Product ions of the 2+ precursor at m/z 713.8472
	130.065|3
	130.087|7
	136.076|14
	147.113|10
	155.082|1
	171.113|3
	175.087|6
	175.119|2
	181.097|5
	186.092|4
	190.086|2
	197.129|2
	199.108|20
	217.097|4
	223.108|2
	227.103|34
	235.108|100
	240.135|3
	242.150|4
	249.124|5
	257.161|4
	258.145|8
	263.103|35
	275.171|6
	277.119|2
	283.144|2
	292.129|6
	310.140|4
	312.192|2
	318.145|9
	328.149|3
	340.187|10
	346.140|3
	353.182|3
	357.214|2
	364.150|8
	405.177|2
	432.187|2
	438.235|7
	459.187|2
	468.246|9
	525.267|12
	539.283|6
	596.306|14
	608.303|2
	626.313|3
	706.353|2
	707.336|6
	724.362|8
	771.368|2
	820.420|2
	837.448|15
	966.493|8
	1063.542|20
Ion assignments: 147.113: y1 +K; 275.171: y2 +Q; 438.235: y3 +Y; 525.267: y4 +S; 596.306: y5 +A; 724.362: y6 +Q; 837.448: y7 +L; 966.493: y8 +E; 1063.542: y9 +P; 263.103: b2 +DF; 364.150: b3 +T; 130.087: y1-NH3; 257.161: y2-H2O; 258.145: y2-NH3; 706.353: y6-H2O; 707.336: y6-NH3; 820.420: y7-NH3; 346.140: b3-H2O; 235.108: a2; 171.113: internal TP-CO; 181.097: internal TP-H2O; 199.108: internal TP; 227.103: internal PE; 242.150: internal LQ; 249.124: internal FT; 292.129: internal YQ; 310.140: internal TPE-H2O; 328.149: internal TPE; 340.187: internal PEL; 468.246: internal PELQ; 539.283: internal PELQA; 626.313: internal PELQAS; 136.076: immonium Y
Top hit: DFTPELQASYQK
P(correct): 99%
Modifications: none
Molecular formula: C64H95N15O22
Monoisotopic mass: 1425.6776 Da
Precursor mass error: +1.6 ppm
Share of listed intensity explained: 87%
Cleavages seen: 10 of 11
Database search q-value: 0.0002
Protein: Hemoglobin subunit beta (HBB, P02062)
Taxon: Equus caballus

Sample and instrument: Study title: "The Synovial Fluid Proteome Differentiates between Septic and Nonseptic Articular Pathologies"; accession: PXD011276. The material is from Equus caballus. Digestion protease: trypsin. Instrument for these spectra: Q Exactive.